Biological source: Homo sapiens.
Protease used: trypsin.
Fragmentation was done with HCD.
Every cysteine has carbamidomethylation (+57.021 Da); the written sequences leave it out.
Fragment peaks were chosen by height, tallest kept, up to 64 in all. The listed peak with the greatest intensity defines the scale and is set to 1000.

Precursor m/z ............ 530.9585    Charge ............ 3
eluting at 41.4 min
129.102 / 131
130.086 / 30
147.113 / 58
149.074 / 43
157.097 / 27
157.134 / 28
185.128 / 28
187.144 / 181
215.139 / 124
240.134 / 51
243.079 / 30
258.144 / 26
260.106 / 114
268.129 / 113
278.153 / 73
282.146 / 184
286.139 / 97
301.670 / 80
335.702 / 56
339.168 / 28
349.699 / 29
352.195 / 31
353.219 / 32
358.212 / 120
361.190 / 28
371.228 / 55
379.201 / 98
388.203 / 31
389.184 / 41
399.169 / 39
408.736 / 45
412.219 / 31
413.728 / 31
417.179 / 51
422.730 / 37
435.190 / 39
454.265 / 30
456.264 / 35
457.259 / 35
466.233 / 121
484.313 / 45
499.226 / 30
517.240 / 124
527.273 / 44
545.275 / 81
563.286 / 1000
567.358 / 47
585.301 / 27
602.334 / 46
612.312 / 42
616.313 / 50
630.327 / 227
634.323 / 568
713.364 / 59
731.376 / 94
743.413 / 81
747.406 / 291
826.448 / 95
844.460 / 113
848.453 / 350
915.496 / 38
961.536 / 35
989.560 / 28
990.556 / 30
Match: MQKEIITLAPSTMK (0.99)
Theoretical neutral mass: 1589.8521 Da | Matched intensity: 82% | Cleavages seen: 12 of 13 | Species: Homo sapiens | Precursor neutral mass: 1589.854 Da
Assignments:
y1 147.113
y2 278.153
y3 379.201
y4 466.233
y5 563.286
y5^2 282.146
y6 634.323
y7 747.406
y8 848.453
y9 961.536
y11^2 602.334
b2 260.106
b3 388.203
b4 517.240
b5 630.327
b6 743.413
b7 844.460
b7^2 422.730
y1-18 129.102
y1-17 130.086
y3-18 361.190
y5-18 545.275
y6-18 616.313
b2-17 243.079
b5-18 612.312
b7-18 826.448
b7-18^2 413.728
int(LA-28) 157.134
int(LA) 185.128
int(IT-28) 187.144
int(IT) 215.139
int(KE-18) 240.134
int(KE) 258.144
int(PST-18) 268.129
int(PST) 286.139
int(KEI-18) 353.219
int(KEI) 371.228
int(PSTM) 417.179
int(KEII) 484.313